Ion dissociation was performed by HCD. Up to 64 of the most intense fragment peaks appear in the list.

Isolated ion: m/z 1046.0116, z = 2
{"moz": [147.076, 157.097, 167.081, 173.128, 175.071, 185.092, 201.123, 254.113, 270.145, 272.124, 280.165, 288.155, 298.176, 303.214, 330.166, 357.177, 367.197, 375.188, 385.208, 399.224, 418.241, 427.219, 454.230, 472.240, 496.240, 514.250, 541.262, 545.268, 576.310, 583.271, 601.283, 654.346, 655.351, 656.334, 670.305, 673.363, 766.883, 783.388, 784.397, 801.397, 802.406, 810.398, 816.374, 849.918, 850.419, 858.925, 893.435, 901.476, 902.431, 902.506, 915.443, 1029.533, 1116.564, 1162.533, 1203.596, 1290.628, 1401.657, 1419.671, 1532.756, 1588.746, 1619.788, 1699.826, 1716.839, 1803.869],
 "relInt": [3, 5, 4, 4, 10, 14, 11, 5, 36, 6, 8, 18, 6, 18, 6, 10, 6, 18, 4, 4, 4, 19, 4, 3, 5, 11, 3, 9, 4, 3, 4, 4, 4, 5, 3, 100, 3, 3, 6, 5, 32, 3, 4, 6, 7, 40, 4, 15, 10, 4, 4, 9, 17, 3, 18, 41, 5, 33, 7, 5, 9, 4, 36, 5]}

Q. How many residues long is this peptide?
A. Peptide length = 20 residues.

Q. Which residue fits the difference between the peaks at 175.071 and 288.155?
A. For a gap of 113.084, the match is leucine or isoleucine (L/I), with residue mass 113.084.

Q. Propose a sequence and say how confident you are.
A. SSLSPSLESSSQVEPGTDRK
Est. probability: 99%

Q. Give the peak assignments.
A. 147.076 = a2 | 157.097 = internal SP-CO | 167.081 = internal SP-H2O | 173.128 = internal SL-CO | 175.071 = b2 | 185.092 = internal SP | 201.123 = internal SL | 254.113 = internal SPS-H2O | 270.145 = b3-H2O | 272.124 = internal SPS | 280.165 = internal LSP-H2O | 288.155 = b3 | 298.176 = internal LSP | 303.214 = y2 | 330.166 = internal SLE | 357.177 = b4-H2O | 375.188 = b4 | 385.208 = internal SLSP | 418.241 = y3 | 427.219 = internal PSLE | 454.230 = b5-H2O | 472.240 = b5 | 514.250 = internal PSLES | 541.262 = b6-H2O | 576.310 = y5 | 601.283 = internal PSLESS | 654.346 = b7-H2O | 655.351 = y6-H2O | 656.334 = y6-NH3 | 673.363 = y6 | 766.883 = y14^2+ | 783.388 = b8-H2O | 784.397 = y7-H2O | 801.397 = b8 | 802.406 = y7 | 810.398 = y15^2+ | 849.918 = y16-H2O^2+ | 850.419 = y16-H2O^2+ M+1 | 858.925 = y16^2+ | 893.435 = y17-H2O^2+ | 901.476 = y8 | 1029.533 = y9 | 1116.564 = y10 | 1203.596 = y11 | 1290.628 = y12 | 1419.671 = y13 | 1532.756 = y14 | 1619.788 = y15 | 1699.826 = y16-NH3 | 1716.839 = y16 | 1803.869 = y17

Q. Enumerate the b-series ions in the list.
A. b2, b3, b4, b5 and b8.